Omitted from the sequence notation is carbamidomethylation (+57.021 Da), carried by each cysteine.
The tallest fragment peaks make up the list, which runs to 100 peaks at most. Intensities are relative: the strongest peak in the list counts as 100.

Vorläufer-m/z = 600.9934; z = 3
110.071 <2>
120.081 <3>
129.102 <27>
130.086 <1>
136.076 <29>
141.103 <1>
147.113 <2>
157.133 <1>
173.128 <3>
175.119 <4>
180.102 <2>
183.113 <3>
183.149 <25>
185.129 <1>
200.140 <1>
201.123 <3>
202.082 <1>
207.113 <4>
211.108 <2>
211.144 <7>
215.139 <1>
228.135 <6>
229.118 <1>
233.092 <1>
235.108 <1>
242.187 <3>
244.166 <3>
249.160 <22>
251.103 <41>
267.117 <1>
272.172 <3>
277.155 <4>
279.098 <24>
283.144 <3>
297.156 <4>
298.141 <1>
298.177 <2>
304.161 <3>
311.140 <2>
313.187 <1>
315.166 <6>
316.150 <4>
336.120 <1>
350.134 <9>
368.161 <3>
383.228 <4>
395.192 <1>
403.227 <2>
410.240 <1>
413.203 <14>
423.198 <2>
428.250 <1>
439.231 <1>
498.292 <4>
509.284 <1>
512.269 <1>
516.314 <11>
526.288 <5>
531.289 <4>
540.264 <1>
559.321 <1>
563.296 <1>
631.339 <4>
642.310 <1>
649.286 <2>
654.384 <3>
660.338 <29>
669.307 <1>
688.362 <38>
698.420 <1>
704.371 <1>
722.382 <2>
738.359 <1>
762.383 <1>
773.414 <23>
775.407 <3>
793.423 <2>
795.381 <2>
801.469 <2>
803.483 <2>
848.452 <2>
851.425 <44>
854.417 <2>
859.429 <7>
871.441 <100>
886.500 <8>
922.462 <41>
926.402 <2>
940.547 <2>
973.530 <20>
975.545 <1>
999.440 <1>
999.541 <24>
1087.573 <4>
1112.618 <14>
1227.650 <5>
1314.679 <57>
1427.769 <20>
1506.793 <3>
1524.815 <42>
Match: YIPISDIKPNPYQPR
Estimated probability: 99%
Elemental formula: C84H129N21O23
Precursor mass error: +0.7 ppm
Matched intensity: 51%
Bonds covered: 11 of 14
Observed mass: 1799.958 Da
Stretches of unproven order: Y1-I2, P9-N10, Y12-Q13
What each peak is: [(136.076, "Y immonium"), (173.128, "int(IS-CO)"), (175.119, "y1+"), (183.113, "int(IS-H2O)"), (183.149, "int(IP-CO)"), (201.123, "int(IS)"), (211.144, "int(IP)"), (229.118, "int(DI)"), (242.187, "int(IK)"), (249.160, "a2+"), (272.172, "y2+"), (277.155, "b2+"), (298.141, "int(ISD-H2O)"), (298.177, "int(PIS)"), (316.150, "int(ISD)"), (413.203, "int(PISD)"), (526.288, "int(PISDI)"), (563.296, "y4+"), (654.384, "int(PISDIK)"), (660.338, "y5+"), (854.417, "y7-NH3+"), (871.441, "y7+"), (999.541, "y8+"), (1112.618, "y9+"), (1227.650, "y10+"), (1314.679, "y11+"), (1427.769, "y12+"), (1506.793, "y13-H2O+"), (1524.815, "y13+")]

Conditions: Digested with trypsin. Data were collected on Orbitrap Exploris 480.